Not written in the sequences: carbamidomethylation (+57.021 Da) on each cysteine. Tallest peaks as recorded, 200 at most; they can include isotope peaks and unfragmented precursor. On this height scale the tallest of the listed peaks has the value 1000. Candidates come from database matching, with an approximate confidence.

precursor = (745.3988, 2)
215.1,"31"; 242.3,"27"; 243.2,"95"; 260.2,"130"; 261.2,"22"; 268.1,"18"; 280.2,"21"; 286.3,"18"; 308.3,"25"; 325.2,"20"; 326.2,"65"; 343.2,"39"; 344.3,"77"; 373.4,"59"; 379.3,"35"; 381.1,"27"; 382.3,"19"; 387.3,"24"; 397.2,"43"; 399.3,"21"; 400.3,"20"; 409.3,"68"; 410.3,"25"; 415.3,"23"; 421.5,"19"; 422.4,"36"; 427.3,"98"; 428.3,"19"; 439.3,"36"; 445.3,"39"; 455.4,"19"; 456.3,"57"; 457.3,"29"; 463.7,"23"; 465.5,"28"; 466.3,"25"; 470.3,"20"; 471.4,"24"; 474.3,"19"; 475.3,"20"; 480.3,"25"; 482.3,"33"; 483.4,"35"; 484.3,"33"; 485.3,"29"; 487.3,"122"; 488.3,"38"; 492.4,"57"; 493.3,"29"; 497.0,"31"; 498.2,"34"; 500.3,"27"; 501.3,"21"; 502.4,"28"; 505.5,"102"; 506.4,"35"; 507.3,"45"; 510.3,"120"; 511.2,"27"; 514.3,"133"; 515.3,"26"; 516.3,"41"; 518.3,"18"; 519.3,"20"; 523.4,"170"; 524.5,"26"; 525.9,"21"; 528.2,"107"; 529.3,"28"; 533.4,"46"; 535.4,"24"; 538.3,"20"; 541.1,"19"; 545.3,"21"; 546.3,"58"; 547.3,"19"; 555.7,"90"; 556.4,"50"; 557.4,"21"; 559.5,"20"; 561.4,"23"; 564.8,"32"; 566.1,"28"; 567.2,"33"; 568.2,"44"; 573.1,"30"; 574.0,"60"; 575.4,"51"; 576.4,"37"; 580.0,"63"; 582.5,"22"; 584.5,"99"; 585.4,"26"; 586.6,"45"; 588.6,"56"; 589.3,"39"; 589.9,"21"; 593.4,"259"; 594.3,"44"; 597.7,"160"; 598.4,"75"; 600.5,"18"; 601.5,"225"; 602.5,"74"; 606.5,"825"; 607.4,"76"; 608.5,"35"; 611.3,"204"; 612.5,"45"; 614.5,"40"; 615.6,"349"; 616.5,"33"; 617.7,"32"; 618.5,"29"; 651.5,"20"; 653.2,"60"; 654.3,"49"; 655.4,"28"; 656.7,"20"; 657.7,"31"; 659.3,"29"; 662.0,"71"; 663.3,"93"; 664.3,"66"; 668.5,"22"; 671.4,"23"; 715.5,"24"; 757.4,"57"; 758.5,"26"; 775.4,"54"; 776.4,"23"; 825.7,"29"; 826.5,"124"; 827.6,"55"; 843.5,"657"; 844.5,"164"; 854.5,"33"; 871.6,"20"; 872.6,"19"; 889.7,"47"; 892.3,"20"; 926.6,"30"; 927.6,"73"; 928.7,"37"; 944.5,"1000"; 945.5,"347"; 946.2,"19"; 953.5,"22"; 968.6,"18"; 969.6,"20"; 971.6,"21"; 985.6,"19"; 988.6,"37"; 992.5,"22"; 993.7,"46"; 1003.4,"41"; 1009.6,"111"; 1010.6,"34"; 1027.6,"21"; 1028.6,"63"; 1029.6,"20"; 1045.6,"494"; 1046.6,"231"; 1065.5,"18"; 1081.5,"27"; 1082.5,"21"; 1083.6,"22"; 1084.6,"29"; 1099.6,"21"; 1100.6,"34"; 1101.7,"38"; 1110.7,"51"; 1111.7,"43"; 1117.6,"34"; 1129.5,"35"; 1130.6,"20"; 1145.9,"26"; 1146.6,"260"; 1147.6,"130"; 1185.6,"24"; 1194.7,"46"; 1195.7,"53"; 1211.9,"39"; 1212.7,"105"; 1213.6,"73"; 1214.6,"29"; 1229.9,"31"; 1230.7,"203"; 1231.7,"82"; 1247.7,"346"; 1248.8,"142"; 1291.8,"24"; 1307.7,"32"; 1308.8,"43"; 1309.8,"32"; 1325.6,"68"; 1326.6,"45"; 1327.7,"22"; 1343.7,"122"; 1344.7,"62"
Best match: IETTTTQNNNILK
ID confidence: 0.99
Modified residues: none | Elemental formula: C62H108N18O24 | Precursor mass error: +3.1 ppm | Backbone bonds with an ion: 11 of 12 | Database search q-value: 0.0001 | Precursor neutral mass: 1488.783 Da
Assignments: a2 = 215.1 | y2-H2O = 242.3 | b2 = 243.2 | y2 = 260.2 | b3-H2O = 326.2 | b3 = 344.3 | b4-H2O = 427.3 | b4-H2O isotope = 428.3 | b4 = 445.3 | y4 = 487.3 | y4 isotope = 488.3 | y9-H2O++ = 514.3 | y9++ = 523.4 | b5-H2O = 528.2 | b5-H2O isotope = 529.3 | b5 = 546.3 | b5 isotope = 547.3 | y5 = 601.5 | y5 isotope = 602.5 | y11-H2O++ = 615.6 | y6 = 715.5 | b7-H2O = 757.4 | b7 = 775.4 | b7 isotope = 776.4 | y7-NH3 = 826.5 | y7-NH3 isotope = 827.6 | y7 = 843.5 | y7 isotope = 844.5 | y8-H2O = 926.6 | y8 = 944.5 | y8 isotope = 945.5 | y9-H2O = 1027.6 | y9-NH3 = 1028.6 | y9-NH3 isotope = 1029.6 | y9 = 1045.6 | y9 isotope = 1046.6 | b10-H2O = 1099.6 | b10 = 1117.6 | y10 = 1146.6 | y10 isotope = 1147.6 | b11 or y11-NH3 = 1230.7 | y11 = 1247.7 | y11 isotope = 1248.8 | b12 = 1343.7 | b12 isotope = 1344.7

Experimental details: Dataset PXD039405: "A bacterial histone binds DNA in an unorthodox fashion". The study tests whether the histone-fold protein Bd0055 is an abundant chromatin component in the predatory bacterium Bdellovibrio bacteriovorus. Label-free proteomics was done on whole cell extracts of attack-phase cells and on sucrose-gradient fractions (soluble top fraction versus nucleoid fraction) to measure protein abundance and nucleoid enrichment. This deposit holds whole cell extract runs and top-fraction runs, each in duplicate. Conditions of this sample: organism: Bdellovibrio bacteriovorus; material: cells; extract: sucrose gradient top fraction (soluble cytosolic proteins); method: LTQ Orbitrap Velos, CID, 120 min stepped gradient. The peptides result from digestion with trypsin. Ion dissociation was performed by CID. The fragment scans are low resolution (about ±0.5 m/z).